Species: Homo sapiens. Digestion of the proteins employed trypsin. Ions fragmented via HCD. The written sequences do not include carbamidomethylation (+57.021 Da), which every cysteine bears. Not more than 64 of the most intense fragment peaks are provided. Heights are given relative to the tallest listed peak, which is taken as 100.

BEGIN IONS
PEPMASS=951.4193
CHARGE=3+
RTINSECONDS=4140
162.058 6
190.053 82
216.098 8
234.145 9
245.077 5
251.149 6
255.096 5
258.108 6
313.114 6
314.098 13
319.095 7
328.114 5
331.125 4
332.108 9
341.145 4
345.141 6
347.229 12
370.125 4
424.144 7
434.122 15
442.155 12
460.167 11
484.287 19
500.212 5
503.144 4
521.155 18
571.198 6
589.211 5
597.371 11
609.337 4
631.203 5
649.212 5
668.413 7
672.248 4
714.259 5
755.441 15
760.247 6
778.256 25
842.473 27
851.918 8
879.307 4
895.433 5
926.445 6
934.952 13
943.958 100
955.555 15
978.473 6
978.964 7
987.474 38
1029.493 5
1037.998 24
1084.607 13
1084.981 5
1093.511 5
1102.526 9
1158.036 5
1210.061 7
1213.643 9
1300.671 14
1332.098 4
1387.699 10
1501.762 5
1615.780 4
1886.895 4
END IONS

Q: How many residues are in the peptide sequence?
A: The peptide is 26 residues long.

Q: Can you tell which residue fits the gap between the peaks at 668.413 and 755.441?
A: That is a gap of 87.028, so it matches serine (S) (residue mass 87.032).

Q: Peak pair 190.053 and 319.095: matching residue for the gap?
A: The observed gap, 129.042, agrees with the residue mass of glutamate (E), 129.043.

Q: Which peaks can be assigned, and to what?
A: 234.15 [y2 +SK], 347.23 [y3 +L], 484.29 [y4 +H], 597.37 [y5 +L], 668.41 [y6 +A], 755.44 [y7 +S], 842.47 [y8 +S], 955.56 [y9 +L], 1084.61 [y10 +E], 1213.64 [y11 +E], 1300.67 [y12 +S], 1387.70 [y13 +S], 1501.76 [y14 +N], 1615.78 [y15 +N], 851.92 [y16++ +S], 895.43 [y17++ +S], 1886.90 [y18 +P], 943.96 [y18++], 987.47 [y19++ +S], 1038.00 [y20++ +T], 1102.53 [y21++ +E], 1210.06 [y23++ +SQ], 1332.10 [y25++ +ED], 190.05 [b1 +(ac)-M(ox)], 319.10 [b2 +E], 434.12 [b3 +D], 521.16 [b4 +S], 649.21 [b5 +Q], 778.26 [b6 +E], 879.31 [b7 +T], 934.95 [y18-H2O++], 978.47 [y19-H2O++], 978.96 [y19-NH3++], 1029.49 [y20-NH3++], 1093.51 [y21-H2O++], 1158.04 [y22-NH3++], 255.10 [b2-CH4SO], 370.13 [b3-CH4SO], 503.14 [b4-H2O], 631.20 [b5-H2O], 714.26 [b6-CH4SO], 760.25 [b6-H2O], 162.06 [a1], 216.10 [int. SQ], 245.08 [int. ED], 251.15 [int. LH], 258.11 [int. QE], 313.11 [int. DSQ-H2O], 314.10 [int. EDS-H2O], 331.13 [int. DSQ], 332.11 [int. EDS], 345.14 [int. SQE], 460.17 [int. EDSQ], 500.21 [int. PSSNN]

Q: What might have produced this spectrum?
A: (ac)-M(ox)EDSQETSPSSNNSSEELSSALHLSK
Conf.: 99%

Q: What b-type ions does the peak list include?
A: b1, b2, b3, b4, b5, b6 and b7.

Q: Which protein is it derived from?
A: N-terminal EF-hand calcium-binding protein 1 (NECAB1, Q8N987), residues 1 to 26.